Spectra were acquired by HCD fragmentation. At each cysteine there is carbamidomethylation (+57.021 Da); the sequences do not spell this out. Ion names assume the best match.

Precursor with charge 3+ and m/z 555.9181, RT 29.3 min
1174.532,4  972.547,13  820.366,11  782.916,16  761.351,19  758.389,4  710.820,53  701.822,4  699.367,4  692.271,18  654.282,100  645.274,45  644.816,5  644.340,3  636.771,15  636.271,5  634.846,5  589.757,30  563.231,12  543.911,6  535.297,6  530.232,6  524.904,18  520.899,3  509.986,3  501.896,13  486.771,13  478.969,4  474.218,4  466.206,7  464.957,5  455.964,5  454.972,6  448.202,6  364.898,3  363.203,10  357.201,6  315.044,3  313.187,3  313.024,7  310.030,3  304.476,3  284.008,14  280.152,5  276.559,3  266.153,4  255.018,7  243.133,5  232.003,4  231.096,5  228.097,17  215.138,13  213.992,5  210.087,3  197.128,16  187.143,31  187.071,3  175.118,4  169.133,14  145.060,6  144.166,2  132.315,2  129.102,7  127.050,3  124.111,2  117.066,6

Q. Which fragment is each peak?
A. [(448.202, "y_4"), (563.231, "y_5 +D"), (692.271, "y_6 +E"), (820.366, "y_7 +K"), (589.757, "y_10^2 +TEQ"), (654.282, "y_11^2 +E"), (710.820, "y_12^2 +I"), (474.218, "y_12^3"), (761.351, "y_13^2 +T"), (145.060, "b_2 +GS"), (466.206, "y_8-NH3^2"), (530.232, "y_9-H2O^2"), (645.274, "y_11-H2O^2"), (701.822, "y_12-H2O^2"), (127.050, "b_2-H2O"), (228.097, "b_3-H2O"), (117.066, "a_2"), (187.071, "int. GE"), (187.143, "int. TI-CO"), (197.128, "int. TI-H2O"), (215.138, "int. TI"), (231.096, "int. ET"), (243.133, "int. IE")]

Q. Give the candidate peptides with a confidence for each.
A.
* GSTIETEQKEDKGED | 0.99